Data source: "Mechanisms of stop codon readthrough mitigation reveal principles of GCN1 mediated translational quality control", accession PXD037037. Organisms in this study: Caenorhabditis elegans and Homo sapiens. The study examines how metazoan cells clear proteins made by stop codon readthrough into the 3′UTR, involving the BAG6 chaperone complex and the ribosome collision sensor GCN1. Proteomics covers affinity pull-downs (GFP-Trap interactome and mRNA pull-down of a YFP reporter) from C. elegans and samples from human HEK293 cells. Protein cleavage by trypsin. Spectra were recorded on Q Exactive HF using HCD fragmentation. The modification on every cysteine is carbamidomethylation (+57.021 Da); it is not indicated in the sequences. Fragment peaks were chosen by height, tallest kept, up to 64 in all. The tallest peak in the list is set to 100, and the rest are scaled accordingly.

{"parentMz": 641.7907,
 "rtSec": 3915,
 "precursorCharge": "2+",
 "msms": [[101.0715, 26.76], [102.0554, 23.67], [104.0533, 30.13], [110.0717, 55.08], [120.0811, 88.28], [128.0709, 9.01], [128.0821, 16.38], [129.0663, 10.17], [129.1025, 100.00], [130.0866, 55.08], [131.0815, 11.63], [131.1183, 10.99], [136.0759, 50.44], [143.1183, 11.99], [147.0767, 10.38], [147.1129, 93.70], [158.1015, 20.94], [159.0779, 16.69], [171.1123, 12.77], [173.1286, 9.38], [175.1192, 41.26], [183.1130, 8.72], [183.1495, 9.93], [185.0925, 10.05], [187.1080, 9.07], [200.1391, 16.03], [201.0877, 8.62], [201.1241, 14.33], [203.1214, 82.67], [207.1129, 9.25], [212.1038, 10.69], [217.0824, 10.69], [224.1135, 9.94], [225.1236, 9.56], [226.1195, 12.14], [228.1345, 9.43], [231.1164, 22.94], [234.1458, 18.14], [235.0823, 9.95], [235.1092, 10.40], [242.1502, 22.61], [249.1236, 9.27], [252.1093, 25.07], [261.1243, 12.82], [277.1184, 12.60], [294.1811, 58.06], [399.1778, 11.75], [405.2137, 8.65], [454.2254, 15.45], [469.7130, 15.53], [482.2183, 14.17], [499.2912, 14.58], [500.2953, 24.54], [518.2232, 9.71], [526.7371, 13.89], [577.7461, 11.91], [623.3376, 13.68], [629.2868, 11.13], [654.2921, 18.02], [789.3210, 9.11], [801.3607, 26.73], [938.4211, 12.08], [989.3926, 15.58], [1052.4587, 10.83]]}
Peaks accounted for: y1 (147.1129) | y2 (294.1811) | y5 (654.2921) | y6 (801.3607) | y7 (938.4211) | y7(2+) (469.7130) | y8 (1052.4587) | y8(2+) (526.7371) | b2 (231.1164) | b4 (482.2183) | b5 (629.2868) | b6 (789.3210) | b8 (989.3926) | y1-H2O (129.1025) | y1-NH3 (130.0866) | y3-H2O (405.2137) | y8-NH3(2+) (518.2232) | a2 (203.1214) | a4 (454.2254) | AE internal (201.0877) | NH-CO internal (224.1135) | EF-CO internal (249.1236) | NH internal (252.1093) | EF internal (277.1184) | NHF internal (399.1778) | E immonium (102.0554) | M immonium (104.0533) | H immonium (110.0717) | F immonium (120.0811)
Matches:
1. MVNHFCAEFK | 99%
Bonds covered: 7 of 9 | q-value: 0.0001 | Protein: Heat shock protein hsp-1 (hsp-1, P09446) | Residues: 238-247 | Organism: Caenorhabditis elegans | Order not shown by the fragments: M1-V2, A7-E8